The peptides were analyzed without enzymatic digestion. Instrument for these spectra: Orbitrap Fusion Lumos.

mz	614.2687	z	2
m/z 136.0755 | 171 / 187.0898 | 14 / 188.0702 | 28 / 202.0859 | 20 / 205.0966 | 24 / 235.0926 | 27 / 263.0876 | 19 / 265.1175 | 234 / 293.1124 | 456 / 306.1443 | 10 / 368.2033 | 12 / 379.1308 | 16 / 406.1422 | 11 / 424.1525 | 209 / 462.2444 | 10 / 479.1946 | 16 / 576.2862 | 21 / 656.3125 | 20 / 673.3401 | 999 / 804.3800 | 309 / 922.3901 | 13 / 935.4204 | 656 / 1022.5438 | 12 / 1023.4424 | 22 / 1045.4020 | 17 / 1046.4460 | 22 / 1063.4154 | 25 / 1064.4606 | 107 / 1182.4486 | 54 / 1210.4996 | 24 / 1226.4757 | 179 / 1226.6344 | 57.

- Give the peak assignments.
  m/z 205.0966: y1
m/z 306.1443: y2
m/z 462.2444: y3
m/z 576.2862: y4
m/z 673.3401: y5
m/z 804.3800: y6
m/z 935.4204: y7
m/z 1064.4606: y8
m/z 293.1124: b2
m/z 424.1525: b3
m/z 922.3901: b7
m/z 1023.4424: b8
m/z 656.3125: y5-17
m/z 1046.4460: y8-18
m/z 406.1422: b3-18
m/z 265.1175: a2
m/z 235.0926: internal MM-28
m/z 263.0876: internal MM
m/z 368.2033: internal PNR
m/z 136.0755: Imm-Y

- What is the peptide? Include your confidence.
  YEMMPNRTW, very high

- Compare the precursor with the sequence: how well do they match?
  That is an error of +1.3 ppm, since the calculated m/z is 614.2679.

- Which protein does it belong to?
  NF-kappa-B-repressing factor (NKRF, O15226), residues 368 to 376.

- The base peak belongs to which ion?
  The signal at m/z 673.3401 is annotated y5: the last 5 residues (PNRTW), charge 1+.

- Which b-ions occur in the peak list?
  b2, b3, b7 and b8.